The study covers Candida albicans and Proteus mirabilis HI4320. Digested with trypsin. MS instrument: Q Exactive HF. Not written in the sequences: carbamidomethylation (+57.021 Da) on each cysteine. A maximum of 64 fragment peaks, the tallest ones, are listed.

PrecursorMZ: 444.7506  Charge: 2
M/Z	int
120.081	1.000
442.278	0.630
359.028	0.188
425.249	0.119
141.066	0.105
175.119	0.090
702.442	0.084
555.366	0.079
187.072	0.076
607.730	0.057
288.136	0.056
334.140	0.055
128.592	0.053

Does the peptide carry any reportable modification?
No reportable modification.

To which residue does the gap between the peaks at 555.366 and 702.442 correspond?
The gap amounts to 147.076; the matching residue is phenylalanine (F) at residue mass 147.068.

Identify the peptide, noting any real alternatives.
ADFLPGLR (confident)

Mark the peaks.
175.119  y1
442.278  y4
555.366  y5
702.442  y6
187.072  b2
334.140  b3
425.249  y4-NH3
120.081  imm. F

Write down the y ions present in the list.
y1, y4, y5 and y6.

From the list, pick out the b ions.
b2 and b3.